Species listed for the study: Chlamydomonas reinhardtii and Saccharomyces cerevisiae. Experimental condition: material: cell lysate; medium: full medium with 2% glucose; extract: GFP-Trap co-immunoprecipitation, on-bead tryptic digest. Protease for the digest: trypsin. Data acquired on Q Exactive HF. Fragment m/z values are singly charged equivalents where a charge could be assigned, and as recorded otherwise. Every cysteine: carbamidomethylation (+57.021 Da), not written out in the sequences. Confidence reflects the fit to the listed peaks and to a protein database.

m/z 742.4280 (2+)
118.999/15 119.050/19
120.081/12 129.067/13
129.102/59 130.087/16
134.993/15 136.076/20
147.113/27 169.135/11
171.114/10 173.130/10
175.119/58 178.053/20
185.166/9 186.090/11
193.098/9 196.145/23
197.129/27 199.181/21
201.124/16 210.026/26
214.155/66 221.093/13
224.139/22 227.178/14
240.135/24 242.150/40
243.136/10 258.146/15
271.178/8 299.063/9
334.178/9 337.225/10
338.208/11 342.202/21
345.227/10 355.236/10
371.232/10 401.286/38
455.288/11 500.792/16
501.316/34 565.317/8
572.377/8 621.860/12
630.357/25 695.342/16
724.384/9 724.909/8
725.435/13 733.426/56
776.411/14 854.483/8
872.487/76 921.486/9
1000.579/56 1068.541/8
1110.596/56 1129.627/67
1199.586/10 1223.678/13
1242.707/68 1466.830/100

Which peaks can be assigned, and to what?
  175.119 y1
  345.227 y3
  501.316 y5
  630.357 y6
  872.487 y8
  1000.579 y9
  500.792 y9++
  1129.627 y10
  565.317 y10++
  1242.707 y11
  621.860 y11++
  242.150 b2
  355.236 b3
  271.178 y2-NH3
  725.435 y7-H2O
  224.139 b2-H2O
  337.225 b3-H2O
  338.208 b3-NH3
  724.384 b6-NH3
  214.155 a2
  733.426 p-H2O++
  171.114 internal GI
  199.181 internal II-CO
  227.178 internal II
  240.135 internal EK-H2O
  243.136 internal IE
  258.146 internal EK
  371.232 internal IEK

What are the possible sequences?
QIIEKELEGVGIR, 99%

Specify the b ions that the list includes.
b2 and b3.